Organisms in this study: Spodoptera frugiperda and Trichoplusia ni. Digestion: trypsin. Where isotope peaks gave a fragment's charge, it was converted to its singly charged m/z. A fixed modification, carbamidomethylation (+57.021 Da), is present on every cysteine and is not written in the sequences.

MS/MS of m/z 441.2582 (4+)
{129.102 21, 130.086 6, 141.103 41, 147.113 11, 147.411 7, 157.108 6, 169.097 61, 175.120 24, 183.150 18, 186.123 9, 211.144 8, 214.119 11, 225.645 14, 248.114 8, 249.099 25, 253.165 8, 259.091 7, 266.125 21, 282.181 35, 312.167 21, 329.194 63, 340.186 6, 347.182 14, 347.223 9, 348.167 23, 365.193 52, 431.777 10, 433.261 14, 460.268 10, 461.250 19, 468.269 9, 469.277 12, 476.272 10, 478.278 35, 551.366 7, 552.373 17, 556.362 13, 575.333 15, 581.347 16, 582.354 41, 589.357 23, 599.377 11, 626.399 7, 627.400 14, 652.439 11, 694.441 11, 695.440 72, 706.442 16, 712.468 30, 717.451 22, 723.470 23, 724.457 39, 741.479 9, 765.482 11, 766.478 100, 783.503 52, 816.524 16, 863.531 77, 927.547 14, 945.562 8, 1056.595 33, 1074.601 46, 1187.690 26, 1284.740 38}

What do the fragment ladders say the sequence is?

Precursor (4+) at m/z 441.2582: neutral mass 1761.004 Da.

The y ladder begins at 19.018 (water plus a proton) and is read from the C-terminus:
y1 147.113: +128.095 = K
y 476.272: +329.159 = an unassigned stretch
y 589.357: +113.085 = L/I
y 717.451: +128.094 = K
y 816.524: +99.073 = V
y 945.562: +129.038 = E
y 1074.601: +129.039 = E
y 1187.690: +113.089 = L/I
y 1284.740: +97.050 = P
Intact peptide (MH+) less the final y ion: 477.27 = an unassigned stretch

Reading from the N-terminal end, the b series starts at a proton (1.007):
b2 266.125: +265.118 = a gap that fits H + Q (order open)
b3 365.193: +99.068 = V
b4 478.278: +113.085 = L/I
b5 575.333: +97.055 = P

These singly charged ions give only part of the sequence: [265.118]VLPLEEVKL[329.159]K. I and L are not distinguished.

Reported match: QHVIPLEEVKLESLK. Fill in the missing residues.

265.118 = QH (calculated 265.117)
329.159 = ESL (calculated 329.159)
Total: 1761.004 Da calculated, 1761.004 Da from the precursor.

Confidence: 99%
Matched peaks: 147.113 (y1), 476.272 (y4), 589.357 (y5), 717.451 (y6), 816.524 (y7), 945.562 (y8), 1074.601 (y9), 1187.690 (y10), 1284.740 (y11), 266.125 (b2), 365.193 (b3), 478.278 (b4), 575.333 (b5), 129.102 (y1-H2O), 130.086 (y1-NH3), 927.547 (y8-H2O), 1056.595 (y9-H2O), 248.114 (b2-H2O), 249.099 (b2-NH3), 347.182 (b3-H2O), 348.167 (b3-NH3), 460.268 (b4-H2O), 461.250 (b4-NH3), 340.186 (internal PLE)